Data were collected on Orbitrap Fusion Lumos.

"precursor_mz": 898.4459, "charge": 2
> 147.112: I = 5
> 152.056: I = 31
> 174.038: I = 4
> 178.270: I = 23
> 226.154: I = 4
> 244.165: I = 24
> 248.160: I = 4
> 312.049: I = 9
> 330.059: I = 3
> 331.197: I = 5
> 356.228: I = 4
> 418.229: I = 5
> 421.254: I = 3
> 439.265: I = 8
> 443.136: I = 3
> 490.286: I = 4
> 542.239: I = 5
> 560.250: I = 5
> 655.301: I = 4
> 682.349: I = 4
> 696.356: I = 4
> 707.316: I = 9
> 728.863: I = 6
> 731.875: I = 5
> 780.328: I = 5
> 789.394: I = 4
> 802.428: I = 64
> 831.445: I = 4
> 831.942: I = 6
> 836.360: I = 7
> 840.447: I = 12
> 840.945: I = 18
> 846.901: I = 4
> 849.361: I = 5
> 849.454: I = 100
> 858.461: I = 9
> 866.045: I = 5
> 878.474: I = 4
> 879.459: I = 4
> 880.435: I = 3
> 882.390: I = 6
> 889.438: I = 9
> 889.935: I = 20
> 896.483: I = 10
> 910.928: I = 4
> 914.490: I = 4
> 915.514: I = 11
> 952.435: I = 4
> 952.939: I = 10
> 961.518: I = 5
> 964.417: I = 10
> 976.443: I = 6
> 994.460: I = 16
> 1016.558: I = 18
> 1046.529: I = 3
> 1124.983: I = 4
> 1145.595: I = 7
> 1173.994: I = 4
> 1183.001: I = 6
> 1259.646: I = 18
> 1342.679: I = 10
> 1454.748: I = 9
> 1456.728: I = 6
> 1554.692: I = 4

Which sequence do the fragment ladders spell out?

For the precursor at m/z 898.4459 in charge state 2+, the neutral mass is 1794.877 Da.

The y ladder begins at 19.018 (water plus a proton) and is read from the C-terminus:
y1 147.112: +128.094 = K
y2 244.165: +97.053 = P
y3 331.197: +87.032 = S
y4 418.229: +87.032 = S
y(n) 802.428: +384.199 = a gap that this step does not resolve
y(n) 915.514: +113.086 = L/I
y(n) 1016.558: +101.044 = T
y(n) 1145.595: +129.037 = E
y(n) 1259.646: +114.051 = N
y(n) 1554.692: +295.046 = a gap that this step does not resolve
Mass difference, last y ion to MH+: 241.19 = possibly K + L/I (order not shown)

The b ions, taken from the N-terminus, build up from a proton (1.007):
b(n) 356.228: +355.221 = a gap that this step does not resolve
b(n) 780.328: +424.100 = a gap that this step does not resolve
b(n) 994.460: +214.132 = possibly L/I + T (order not shown)

Between the cleavages of b 356.228 and y 1554.692, by the precursor mass: 114.03 = N
Between the cleavages of b 356.228 and y 1259.646, by the precursor mass: 181.02 = T(+79.97)

From these steps alone: {241.19}NT(+79.97)NETL{384.199}SSPK. L is written for L/I.

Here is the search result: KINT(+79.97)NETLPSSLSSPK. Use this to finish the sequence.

Gap 241.19 -> KI (241.179)
Gap 384.199 -> PSSL (384.201)
The peptide's calculated mass is 1794.876 Da.

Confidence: 99%
Peak identities: 849.454 -> parent-H3PO4++; 802.428 -> y8+; 244.165 -> y2+; 889.935 -> parent-NH3++; 1016.558 -> y10+; 1259.646 -> y12+; 994.460 -> b8+; 915.514 -> y9+; 1342.679 -> y13-H3PO4+; 896.483 -> b8-H3PO4+; 1454.748 -> b14-H3PO4+; 889.438 -> parent-H2O++; 439.265 -> b4-H3PO4+; 1145.595 -> y11+; 728.863 -> y14-H3PO4++; 1456.728 -> y14-H3PO4+; 976.443 -> b8-H2O+; 331.197 -> y3+; 147.112 -> y1+; 780.328 -> b6+; 418.229 -> y4+; 1554.692 -> y14+; 682.349 -> b6-H3PO4+; 356.228 -> b3+; 226.154 -> y2-H2O+